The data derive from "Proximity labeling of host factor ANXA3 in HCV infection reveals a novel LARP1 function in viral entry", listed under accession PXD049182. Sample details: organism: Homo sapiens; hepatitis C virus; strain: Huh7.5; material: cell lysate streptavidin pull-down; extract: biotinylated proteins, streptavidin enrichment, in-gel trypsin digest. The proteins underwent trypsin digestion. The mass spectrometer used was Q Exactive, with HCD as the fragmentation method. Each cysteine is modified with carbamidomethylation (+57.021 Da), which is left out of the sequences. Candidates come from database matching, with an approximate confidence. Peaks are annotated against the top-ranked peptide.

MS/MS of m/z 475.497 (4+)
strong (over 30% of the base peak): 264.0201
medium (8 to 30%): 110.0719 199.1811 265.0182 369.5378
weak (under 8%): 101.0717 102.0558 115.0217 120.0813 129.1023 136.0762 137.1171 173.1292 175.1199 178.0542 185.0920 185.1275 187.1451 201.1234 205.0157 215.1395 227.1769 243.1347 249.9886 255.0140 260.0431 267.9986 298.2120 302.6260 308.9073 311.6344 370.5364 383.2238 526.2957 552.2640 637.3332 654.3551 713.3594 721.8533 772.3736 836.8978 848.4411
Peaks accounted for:
185.13 → y1
298.21 → y2
526.30 → y4
654.36 → y5
848.44 → y7
721.85 → y12++
772.37 → y13++
836.90 → y14++
227.18 → b2
637.33 → y5-NH3
199.18 → a2
101.07 → imm(Q)
102.06 → imm(E)
110.07 → imm(H)
Proposed sequence: LLETTDR(+10)PDGHQNNLR(+10)
P(correct): 95%
PTMs: a heavy SILAC label on R7 and a heavy SILAC label on R16
From protein: Importin subunit beta-1 (KPNB1, Q14974)
Protein positions: 510-525
Neutral mass: 1897.959 Da